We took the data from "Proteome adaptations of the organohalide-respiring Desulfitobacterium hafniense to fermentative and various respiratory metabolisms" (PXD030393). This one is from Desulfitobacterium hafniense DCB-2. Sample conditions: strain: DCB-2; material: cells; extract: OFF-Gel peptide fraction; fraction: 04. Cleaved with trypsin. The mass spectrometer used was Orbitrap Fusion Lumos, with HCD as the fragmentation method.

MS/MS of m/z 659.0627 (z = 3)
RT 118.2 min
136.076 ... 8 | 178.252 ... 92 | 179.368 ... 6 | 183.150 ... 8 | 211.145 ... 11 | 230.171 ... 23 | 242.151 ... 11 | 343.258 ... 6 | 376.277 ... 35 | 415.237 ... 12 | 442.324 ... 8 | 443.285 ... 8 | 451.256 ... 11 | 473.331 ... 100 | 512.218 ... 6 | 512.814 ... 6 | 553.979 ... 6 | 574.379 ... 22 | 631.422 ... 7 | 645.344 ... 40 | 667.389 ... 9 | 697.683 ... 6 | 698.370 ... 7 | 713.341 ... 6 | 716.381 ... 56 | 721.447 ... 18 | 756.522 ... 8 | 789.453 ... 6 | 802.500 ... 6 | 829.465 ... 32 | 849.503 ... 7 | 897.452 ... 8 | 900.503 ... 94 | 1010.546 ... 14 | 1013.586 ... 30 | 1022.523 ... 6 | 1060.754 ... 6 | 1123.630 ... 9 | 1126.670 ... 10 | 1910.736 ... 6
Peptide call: (tmt)-NVSDALAILQFTPK(tmt)
Match confidence: almost certain, 99%
Next best: nothing close
Modifications: a TMT 6/10/11-plex tag on the N-terminus and a TMT 6/10/11-plex tag on K14
Theoretical neutral mass: 1974.1556 Da
Precursor mass error: +5.4 ppm
Matched intensity: 64%
Bond coverage: 11 of 13
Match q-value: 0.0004
Protein match: Large ribosomal subunit protein uL22 (rplV, B8G1X1)
Residues whose order the peaks leave open: N1-V2, S3-D4
Identified fragments:
473.331	y2+
900.503	b7+
716.381	b5+
645.344	b4+
376.277	y1+
829.465	b6+
1013.586	b8+
230.171	intact tag
574.379	y3+
721.447	y4+
242.151	LQ internal
1126.670	b9+
443.285	b2+
849.503	y5+
698.370	b5-H2O+